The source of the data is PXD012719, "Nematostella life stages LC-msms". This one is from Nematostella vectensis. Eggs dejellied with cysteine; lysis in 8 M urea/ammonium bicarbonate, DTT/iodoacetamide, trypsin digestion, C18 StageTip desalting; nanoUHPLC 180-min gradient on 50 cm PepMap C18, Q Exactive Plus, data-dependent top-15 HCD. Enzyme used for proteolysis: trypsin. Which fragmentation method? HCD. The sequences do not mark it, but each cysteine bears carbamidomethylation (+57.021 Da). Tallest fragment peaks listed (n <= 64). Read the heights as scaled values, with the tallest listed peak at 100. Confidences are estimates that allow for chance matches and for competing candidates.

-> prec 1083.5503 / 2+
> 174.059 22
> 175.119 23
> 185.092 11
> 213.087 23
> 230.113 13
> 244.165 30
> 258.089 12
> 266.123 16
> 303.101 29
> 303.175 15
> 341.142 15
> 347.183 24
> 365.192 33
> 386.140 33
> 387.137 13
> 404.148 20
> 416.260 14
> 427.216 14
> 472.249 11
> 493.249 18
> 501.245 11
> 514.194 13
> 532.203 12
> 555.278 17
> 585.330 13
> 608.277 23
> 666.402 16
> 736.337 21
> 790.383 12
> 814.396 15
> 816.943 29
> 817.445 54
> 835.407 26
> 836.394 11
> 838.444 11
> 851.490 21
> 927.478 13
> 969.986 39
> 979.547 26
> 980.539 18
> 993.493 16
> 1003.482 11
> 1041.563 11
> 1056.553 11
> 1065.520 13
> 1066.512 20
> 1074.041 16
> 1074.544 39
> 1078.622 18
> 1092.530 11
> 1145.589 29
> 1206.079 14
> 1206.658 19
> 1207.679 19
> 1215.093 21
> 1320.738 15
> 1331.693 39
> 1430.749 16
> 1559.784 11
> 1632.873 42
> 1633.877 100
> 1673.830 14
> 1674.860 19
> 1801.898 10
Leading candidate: NIHQDQVSVAFLNDLNNPK (high)
Error: -0.2 ppm
Explained intensity: 34%
Cleavages seen: 13 of 18
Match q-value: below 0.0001
Species: Nematostella vectensis
Observed mass: 2165.086 Da
Order not shown by the fragments: N1-I2, S8-V9, N13-D14, P18-K19
Assigned peaks: 1074.544 [y9], 969.986 [y17++], 1331.693 [y12], 365.192 [b3], 244.165 [y2], 1145.589 [y10], 835.407 [b7], 347.183 [b3-H2O], 608.277 [b5], 736.337 [b6], 493.249 [b4], 1430.749 [y13], 814.396 [y7], 1673.830 [y15], 585.330 [y5], 927.478 [y8], 472.249 [y4], 1056.553 [y9-H2O], 1092.530 [b10], 1003.482 [b9-H2O], 1801.898 [y16]